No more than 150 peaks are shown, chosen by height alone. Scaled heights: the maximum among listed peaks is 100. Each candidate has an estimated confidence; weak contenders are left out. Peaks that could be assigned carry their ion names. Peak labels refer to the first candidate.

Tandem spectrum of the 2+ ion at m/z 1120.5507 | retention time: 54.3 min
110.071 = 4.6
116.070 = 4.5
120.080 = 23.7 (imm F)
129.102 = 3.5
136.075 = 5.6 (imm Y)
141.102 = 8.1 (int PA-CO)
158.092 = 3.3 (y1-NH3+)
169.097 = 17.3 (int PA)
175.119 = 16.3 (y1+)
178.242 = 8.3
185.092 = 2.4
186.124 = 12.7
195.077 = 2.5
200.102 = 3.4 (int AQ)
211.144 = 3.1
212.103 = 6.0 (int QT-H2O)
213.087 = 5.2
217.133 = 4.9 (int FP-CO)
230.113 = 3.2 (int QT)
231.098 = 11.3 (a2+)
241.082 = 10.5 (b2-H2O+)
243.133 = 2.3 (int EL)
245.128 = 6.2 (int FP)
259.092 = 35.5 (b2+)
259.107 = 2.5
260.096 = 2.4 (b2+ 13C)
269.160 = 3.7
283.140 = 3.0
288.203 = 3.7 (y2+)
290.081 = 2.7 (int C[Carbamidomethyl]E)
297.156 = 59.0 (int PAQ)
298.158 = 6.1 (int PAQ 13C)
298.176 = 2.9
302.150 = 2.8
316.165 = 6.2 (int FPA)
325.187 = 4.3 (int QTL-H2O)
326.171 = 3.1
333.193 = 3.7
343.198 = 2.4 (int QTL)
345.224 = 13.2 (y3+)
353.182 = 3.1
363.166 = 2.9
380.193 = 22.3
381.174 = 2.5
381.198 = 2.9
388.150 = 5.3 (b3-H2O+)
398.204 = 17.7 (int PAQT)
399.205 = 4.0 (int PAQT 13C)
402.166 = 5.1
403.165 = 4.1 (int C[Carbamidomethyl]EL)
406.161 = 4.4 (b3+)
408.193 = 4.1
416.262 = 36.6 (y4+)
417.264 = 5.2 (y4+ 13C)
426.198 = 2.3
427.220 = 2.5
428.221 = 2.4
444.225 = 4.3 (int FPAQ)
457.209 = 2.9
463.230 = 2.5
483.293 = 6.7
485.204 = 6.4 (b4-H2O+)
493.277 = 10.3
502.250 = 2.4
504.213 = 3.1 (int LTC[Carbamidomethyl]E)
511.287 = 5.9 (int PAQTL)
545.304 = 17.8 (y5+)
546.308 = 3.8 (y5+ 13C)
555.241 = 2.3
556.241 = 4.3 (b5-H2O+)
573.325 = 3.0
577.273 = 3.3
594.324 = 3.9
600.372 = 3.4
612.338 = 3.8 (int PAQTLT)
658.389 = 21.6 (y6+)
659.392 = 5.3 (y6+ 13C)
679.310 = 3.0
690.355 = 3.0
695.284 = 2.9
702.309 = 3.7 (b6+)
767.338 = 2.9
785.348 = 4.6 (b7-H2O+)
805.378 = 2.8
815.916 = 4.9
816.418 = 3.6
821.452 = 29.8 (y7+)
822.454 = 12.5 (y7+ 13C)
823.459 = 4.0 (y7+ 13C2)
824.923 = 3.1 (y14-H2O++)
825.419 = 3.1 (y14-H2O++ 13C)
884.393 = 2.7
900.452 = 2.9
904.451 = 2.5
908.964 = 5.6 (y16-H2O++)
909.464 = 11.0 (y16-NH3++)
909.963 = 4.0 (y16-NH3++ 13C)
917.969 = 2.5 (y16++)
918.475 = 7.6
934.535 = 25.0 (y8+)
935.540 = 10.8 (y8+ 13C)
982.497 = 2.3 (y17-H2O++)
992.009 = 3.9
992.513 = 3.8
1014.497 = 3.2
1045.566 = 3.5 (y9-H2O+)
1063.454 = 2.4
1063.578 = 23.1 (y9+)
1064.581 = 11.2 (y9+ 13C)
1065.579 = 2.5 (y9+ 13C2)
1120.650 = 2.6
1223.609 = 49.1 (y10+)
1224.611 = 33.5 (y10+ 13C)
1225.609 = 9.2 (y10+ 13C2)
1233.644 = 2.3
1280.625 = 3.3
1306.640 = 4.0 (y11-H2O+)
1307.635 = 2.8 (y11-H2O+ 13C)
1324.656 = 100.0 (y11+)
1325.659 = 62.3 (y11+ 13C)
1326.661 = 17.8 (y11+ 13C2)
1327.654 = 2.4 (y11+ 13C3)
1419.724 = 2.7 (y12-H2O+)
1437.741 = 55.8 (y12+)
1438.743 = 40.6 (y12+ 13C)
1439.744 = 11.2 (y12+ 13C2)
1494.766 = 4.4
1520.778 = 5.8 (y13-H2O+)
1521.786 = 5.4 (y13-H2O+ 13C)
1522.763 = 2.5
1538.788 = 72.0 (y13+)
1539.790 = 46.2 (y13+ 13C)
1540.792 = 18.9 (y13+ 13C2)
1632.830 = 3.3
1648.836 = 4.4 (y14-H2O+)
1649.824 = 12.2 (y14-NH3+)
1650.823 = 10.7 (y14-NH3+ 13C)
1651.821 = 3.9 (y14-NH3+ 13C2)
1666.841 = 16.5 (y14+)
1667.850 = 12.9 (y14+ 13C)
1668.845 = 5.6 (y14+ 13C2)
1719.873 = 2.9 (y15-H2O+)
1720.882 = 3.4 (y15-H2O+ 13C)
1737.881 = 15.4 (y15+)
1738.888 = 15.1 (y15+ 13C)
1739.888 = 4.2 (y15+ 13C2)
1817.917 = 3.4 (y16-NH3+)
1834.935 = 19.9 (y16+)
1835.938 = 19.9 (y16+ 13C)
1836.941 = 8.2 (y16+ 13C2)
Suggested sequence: EEFPAQTLTC[Carbamidomethyl]ELYLEAGIR
Est. probability: 99%
Modifications: carbamidomethylation on C10
Precursor error: +1.7 ppm
Measured neutral mass: 2239.087 Da

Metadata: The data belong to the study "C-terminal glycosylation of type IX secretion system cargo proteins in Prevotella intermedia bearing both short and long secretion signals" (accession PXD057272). The sample material stems from Prevotella intermedia ATCC 25611 = DSM 20706. Proteins were subjected to digestion with trypsin. These spectra were measured on Orbitrap Fusion Lumos.